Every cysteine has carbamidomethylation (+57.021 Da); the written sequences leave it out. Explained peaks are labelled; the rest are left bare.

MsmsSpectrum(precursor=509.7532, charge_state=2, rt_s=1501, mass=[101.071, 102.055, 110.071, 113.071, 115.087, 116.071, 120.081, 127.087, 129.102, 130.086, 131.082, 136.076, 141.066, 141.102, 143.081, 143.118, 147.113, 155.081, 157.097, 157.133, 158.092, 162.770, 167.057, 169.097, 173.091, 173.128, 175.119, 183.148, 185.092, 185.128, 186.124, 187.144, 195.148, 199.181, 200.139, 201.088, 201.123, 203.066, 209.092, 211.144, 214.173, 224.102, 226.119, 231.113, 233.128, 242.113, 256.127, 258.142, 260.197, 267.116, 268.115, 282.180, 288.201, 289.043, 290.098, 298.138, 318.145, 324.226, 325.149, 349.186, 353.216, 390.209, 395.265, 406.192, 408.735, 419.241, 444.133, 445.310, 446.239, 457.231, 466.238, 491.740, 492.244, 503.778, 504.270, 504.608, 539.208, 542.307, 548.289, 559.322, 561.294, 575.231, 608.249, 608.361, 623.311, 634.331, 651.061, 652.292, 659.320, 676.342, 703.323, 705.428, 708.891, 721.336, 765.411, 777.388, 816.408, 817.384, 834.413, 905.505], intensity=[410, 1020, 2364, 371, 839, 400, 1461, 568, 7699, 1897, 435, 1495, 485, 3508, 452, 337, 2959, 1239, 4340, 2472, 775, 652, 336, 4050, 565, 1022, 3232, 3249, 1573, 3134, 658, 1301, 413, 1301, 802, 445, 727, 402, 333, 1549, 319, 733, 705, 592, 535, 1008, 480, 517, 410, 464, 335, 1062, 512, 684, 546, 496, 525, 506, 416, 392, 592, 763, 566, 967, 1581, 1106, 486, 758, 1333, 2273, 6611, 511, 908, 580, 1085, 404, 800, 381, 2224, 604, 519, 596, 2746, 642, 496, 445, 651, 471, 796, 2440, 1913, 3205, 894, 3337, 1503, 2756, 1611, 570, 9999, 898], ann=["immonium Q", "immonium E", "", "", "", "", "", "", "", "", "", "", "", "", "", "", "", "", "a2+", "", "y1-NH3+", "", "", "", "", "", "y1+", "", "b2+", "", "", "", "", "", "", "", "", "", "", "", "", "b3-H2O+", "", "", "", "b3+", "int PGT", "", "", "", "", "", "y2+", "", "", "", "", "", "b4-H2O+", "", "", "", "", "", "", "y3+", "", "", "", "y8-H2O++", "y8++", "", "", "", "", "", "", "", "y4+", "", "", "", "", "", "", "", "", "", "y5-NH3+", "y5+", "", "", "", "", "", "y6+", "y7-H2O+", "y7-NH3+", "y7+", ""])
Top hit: SPGTQEMLR (confidence 99%)
Formula: C41H71N13O15S
Theoretical neutral mass: 1017.4913 Da
Precursor error: +0.5 ppm
Protein: DNA-directed RNA polymerase I subunit RPA1 (POLR1A, O95602)
Protein positions: 1114-1122
Organism: Homo sapiens
Order not shown by the fragments: none

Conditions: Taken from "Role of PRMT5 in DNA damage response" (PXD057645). In terms of species, the sample is from Homo sapiens. Recorded for this sample: treatment: untreated. Peptides were produced with trypsin as the protease. These are HCD spectra acquired on Orbitrap Exploris 240.